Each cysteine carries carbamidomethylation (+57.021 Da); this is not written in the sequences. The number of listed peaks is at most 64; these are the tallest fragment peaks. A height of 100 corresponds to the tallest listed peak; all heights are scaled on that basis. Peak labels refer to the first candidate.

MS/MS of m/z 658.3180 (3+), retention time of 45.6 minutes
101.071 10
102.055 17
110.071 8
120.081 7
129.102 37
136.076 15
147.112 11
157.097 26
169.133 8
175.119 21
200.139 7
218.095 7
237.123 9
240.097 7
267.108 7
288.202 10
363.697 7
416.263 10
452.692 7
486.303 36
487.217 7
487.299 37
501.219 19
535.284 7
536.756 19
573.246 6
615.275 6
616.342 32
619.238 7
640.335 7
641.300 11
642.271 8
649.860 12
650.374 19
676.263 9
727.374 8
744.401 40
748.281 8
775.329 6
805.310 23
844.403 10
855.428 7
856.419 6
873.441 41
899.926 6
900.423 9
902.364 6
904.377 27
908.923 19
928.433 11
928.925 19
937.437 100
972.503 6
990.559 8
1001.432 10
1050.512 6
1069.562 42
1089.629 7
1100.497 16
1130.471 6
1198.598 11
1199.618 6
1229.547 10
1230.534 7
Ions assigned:
* 175.119 = y1 +R
* 288.202 = y2 +I
* 416.263 = y3 +Q
* 487.299 = y4 +A
* 616.342 = y5 +E
* 744.401 = y6 +Q
* 873.441 = y7 +E
* 972.503 = y8 +V
* 1069.562 = y9 +P
* 535.284 = y9^2+
* 1198.598 = y10 +E
* 844.403 = y15^2+
* 908.923 = y16^2+ +E
* 937.437 = y17^2+ +G
* 157.097 = b2 +VG
* 775.329 = b8
* 904.377 = b9 +E
* 452.692 = b9^2+
* 1001.432 = b10 +P
* 501.219 = b10^2+
* 1100.497 = b11 +V
* 1229.547 = b12 +E
* 615.275 = b12^2+
* 727.374 = y6-NH3
* 363.697 = y6-H2O^2+
* 855.428 = y7-H2O
* 856.419 = y7-NH3
* 928.433 = y17-H2O^2+
* 928.925 = y17-NH3^2+
* 129.102 = a2
* 267.108 = internal HE
* 101.071 = Imm-Q
* 102.055 = Imm-E
* 110.071 = Imm-H
Proposed peptide: VGED(-18.01)GPTHEPVEQEAQIR
Reliability: 40%
Alternative assignments: VGEDGPT(-18.01)HEPVEQEAQIR 40%; something else 20%
Too few site-determining ions to place the modification firmly.
Observed mass: 1971.932 Da

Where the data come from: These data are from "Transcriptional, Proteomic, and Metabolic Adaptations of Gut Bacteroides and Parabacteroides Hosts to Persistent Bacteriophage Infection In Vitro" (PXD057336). The enzyme used for digestion was trypsin. Acquisition: HCD on Orbitrap Exploris 480.